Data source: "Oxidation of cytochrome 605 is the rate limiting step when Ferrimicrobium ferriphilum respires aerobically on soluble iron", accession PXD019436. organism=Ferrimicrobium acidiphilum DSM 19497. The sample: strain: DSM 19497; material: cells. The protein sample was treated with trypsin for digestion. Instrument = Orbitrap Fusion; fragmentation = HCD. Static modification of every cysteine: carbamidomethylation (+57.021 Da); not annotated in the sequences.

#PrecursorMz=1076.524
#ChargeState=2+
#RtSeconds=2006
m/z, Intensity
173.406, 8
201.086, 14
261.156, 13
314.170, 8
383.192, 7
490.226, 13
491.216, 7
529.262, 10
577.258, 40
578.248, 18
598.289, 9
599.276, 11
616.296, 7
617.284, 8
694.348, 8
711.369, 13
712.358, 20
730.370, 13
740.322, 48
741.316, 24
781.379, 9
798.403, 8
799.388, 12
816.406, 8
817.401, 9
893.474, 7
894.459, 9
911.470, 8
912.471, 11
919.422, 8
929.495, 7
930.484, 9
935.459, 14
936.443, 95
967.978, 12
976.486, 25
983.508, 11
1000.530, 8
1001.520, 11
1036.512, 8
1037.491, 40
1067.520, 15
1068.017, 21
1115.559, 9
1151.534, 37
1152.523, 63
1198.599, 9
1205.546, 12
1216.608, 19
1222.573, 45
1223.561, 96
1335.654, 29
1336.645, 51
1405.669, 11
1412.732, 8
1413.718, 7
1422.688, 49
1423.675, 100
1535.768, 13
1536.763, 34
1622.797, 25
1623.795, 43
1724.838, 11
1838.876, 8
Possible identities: {"AELNTSLSLAN[Deamidated]TPVYSNN[Deamidated]NK": "65%", "AELNTSLSLAN[Deamidated]TPVYSN[Deamidated]NNK": "20%"}
Same sequence; the site is what is uncertain.
Neutral mass: 2151.033 Da
Marked peaks for the leading candidate: 201.086: b2; 261.156: y2; 314.170: b3; 490.226: y4; 529.262: b5; 577.258: y5; 598.289: b6-H2O; 599.276: b6-NH3; 616.296: b6; 711.369: b7-H2O; 712.358: b7-NH3; 740.322: y6; 798.403: b8-H2O; 799.388: b8-NH3; 816.406: b8; 912.471: b9-NH3; 919.422: y8-NH3; 929.495: b9; 936.443: y8; 967.978: y18-NH3 2+; 976.486: y18 2+; 983.508: b10-NH3; 1000.530: b10; 1037.491: y9; 1067.520: precursor-H2O 2+; 1068.017: precursor-NH3 2+; 1115.559: b11; 1152.523: y10; 1198.599: b12-H2O; 1205.546: y11-H2O; 1216.608: b12; 1223.561: y11; 1336.645: y12; 1405.669: y13-H2O; 1412.732: b14; 1423.675: y13; 1536.763: y14; 1623.795: y15; 1724.838: y16; 1838.876: y17